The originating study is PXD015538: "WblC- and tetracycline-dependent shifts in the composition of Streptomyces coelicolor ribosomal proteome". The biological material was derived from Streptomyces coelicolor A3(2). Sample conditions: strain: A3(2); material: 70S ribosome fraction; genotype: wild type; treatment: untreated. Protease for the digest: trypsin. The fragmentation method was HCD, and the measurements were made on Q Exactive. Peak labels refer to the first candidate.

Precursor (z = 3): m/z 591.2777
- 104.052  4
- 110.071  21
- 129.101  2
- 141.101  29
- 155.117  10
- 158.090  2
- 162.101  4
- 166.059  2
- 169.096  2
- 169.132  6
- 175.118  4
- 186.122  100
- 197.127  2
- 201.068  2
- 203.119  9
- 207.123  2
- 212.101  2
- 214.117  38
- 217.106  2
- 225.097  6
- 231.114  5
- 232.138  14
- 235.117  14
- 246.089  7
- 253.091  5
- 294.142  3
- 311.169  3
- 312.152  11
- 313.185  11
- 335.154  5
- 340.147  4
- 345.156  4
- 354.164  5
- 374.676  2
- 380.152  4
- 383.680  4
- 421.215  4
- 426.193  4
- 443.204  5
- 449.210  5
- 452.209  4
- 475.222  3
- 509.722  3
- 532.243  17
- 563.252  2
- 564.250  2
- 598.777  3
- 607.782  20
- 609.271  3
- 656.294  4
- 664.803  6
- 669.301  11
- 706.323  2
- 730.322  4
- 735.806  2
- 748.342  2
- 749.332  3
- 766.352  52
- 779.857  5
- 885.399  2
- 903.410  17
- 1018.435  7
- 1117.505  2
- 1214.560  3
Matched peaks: 104.052 = imm. M | 110.071 = imm. H | 158.090 = y1-NH3 | 169.132 = PV-CO internal | 175.118 = y1 | 186.122 = a2 | 197.127 = PV internal | 203.119 = VM-CO internal | 207.123 = HP-CO internal | 212.101 = NP internal | 214.117 = b2 | 225.097 = DH-CO internal | 231.114 = VM internal | 232.138 = y2 | 235.117 = HP internal | 246.089 = MN internal | 253.091 = DH internal | 311.169 = NPV internal | 312.152 = PVD internal | 313.185 = b3 | 335.154 = y7^2 | 345.156 = VMN internal | 374.676 = y8-H2O^2 | 383.680 = y8^2 | 426.193 = NPVD internal | 443.204 = y9-H2O^2 | 449.210 = PVDH internal | 452.209 = y9^2 | 475.222 = y5 | 509.722 = y10^2 | 532.243 = y6 | 598.777 = y12-H2O^2 | 607.782 = y12^2 | 656.294 = y13-NH3^2 | 664.803 = y13^2 | 669.301 = y7 | 706.323 = b14^2 | 730.322 = y14^2 | 748.342 = y8-H2O | 749.332 = y8-NH3 | 766.352 = y8 | 779.857 = y15^2 | 885.399 = y9-H2O | 903.410 = y9 | 1018.435 = y10 | 1117.505 = y11 | 1214.560 = y12
Sequence: (+57.02)-GVVMNPVDHPHGGGEGR [0.75]